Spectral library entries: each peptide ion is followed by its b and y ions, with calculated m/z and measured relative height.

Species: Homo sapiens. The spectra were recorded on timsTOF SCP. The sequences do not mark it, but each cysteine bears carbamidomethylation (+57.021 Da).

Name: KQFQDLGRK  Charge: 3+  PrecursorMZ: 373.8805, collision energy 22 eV
360.235 98 y3
404.229 94 b3
473.319 96 y4
588.346 18 y5
647.315 100 b5

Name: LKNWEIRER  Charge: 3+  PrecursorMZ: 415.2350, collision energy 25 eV
287.177 34 y4^2
304.162 24 y2
351.698 26 y5^2
444.738 66 y6^2
460.263 17 y3
501.759 100 y7^2
565.807 48 y8^2
573.347 5 y4
702.389 14 y5
1002.512 8 y7

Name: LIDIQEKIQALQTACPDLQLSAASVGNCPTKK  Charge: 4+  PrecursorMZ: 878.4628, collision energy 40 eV
227.175 52 b2
342.202 52 b3
376.255 24 y3
452.239 69 y8^2
455.286 46 b4
473.308 99 y4
541.316 65 b9^2
576.835 67 b10^2
583.345 100 b5
610.309 61 y12^2
633.339 77 y5
666.851 58 y13^2
697.406 69 b12^2
712.388 41 b6
730.880 71 y14^2
747.382 64 y6
747.930 62 b13^2
783.448 54 b14^2
787.422 41 y15^2
804.403 54 y7
893.462 39 y17^2
903.472 56 y8
953.567 9 b8
973.477 33 y18^2
990.504 20 y9
1008.996 53 y19^2
1081.625 58 b9
1225.652 56 b22^2

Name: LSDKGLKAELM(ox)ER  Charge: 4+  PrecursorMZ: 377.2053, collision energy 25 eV
304.162 76 y2
407.245 100 b8^2
446.731 98 y7^2
451.197 62 y3
501.267 83 b5
564.281 16 y4
693.324 79 y5
764.361 47 y6
1005.540 16 y8

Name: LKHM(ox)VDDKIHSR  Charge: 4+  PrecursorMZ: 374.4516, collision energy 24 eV
262.151 7 y2
378.212 12 y6^2
399.210 100 y3
435.725 29 y7^2
485.259 15 y8^2
512.294 33 y4
526.281 6 b4
640.389 16 y5
755.416 18 y6
870.443 13 y7
969.511 9 y8

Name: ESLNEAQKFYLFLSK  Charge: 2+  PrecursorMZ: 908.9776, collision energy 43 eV
234.145 90 y2
330.166 32 b3
347.229 60 y3
444.209 69 b4
494.297 62 y4
573.251 64 b5
607.381 56 y5
644.289 74 b6
770.445 38 y6
772.347 60 b7
1244.704 100 y10

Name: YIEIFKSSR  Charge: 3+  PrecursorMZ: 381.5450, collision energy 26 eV
277.155 61 b2
349.183 37 y3
369.219 48 y6^2
477.278 58 y4
624.346 100 y5
737.430 47 y6

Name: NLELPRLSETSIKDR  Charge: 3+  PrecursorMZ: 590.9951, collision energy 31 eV
228.134 25 b2
290.146 51 y2
309.682 49 y5^2
357.177 40 b3
360.206 59 y6^2
418.241 44 y3
424.727 6 y7^2
462.269 34 b8^2
470.261 34 b4
531.325 22 y4
567.314 15 b5
577.314 75 b10^2
602.836 41 y10^2
618.357 27 y5
651.362 88 y11^2
707.904 47 y12^2
719.405 84 y6
741.420 22 b13^2
772.426 100 y13^2
828.968 53 y14^2
935.479 12 y8
1048.563 17 y9

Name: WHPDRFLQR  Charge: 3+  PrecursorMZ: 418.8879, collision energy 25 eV
360.219 65 y5^2
417.733 99 y6^2
420.201 58 b6^2
466.259 88 y7^2
534.789 100 y8^2
563.330 39 y4
839.395 9 b6

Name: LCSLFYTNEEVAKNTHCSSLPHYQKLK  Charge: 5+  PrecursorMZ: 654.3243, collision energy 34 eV
274.122 47 b2
361.154 100 b3
388.292 72 y3
408.740 68 y6^2
457.266 70 y7^2
516.350 55 y4
621.307 74 b5
679.414 68 y5
816.473 29 y6
885.417 40 b7
913.525 49 y7
999.460 36 b8

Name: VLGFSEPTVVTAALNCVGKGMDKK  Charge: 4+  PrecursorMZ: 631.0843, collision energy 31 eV
270.181 46 b3
275.208 84 y2
390.235 62 y3
504.282 32 b5
511.760 63 y9^2
521.275 6 y4
568.781 82 y10^2
578.297 50 y5
625.323 100 y11^2
633.324 15 b6
660.842 28 y12^2
696.360 96 y13^2
706.392 71 y6
746.884 22 y14^2
763.413 67 y7
796.418 65 y15^2
831.425 45 b8
845.953 48 y16^2
862.482 20 y8
930.493 6 b9
945.003 40 y18^2
1022.512 26 y9
1029.562 26 b10
1211.627 21 y23^2
1249.639 26 y11

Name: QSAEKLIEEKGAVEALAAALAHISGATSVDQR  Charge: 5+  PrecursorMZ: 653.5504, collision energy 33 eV
303.178 100 y2
329.182 23 b6^2
418.204 22 y3
517.267 17 y10^2
517.273 29 y4
585.797 33 y11^2
604.305 29 y5
607.325 26 b11^2
621.315 33 y12^2
642.843 27 b12^2
657.357 20 b6
692.378 23 b13^2
705.353 28 y6
713.376 38 y14^2
748.894 48 y15^2
756.899 29 b14^2
770.441 25 b7
776.390 12 y7
784.413 25 y16^2
792.417 27 b15^2
833.411 20 y8
876.474 18 y18^2
899.483 20 b8
920.443 28 y9
1028.526 4 b9
1033.527 5 y10

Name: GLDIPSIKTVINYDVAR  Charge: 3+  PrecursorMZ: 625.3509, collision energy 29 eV
286.140 100 b3
345.224 59 y3
623.315 49 y5
738.414 78 y13^2
850.467 31 b16^2
852.470 34 y15^2
1024.604 35 b10

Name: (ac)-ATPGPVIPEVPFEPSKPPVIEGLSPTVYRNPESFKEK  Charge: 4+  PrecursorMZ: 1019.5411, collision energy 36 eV
312.155 76 b3
369.177 100 b4
404.250 47 y3
565.298 63 b6
638.351 57 y5
678.382 71 b7
926.484 61 y16^2
942.001 97 b18^2
991.535 69 b19^2
1003.546 53 b10
1047.547 73 y18^2
1134.590 56 y9
1145.608 65 y20^2
1350.224 37 y24^2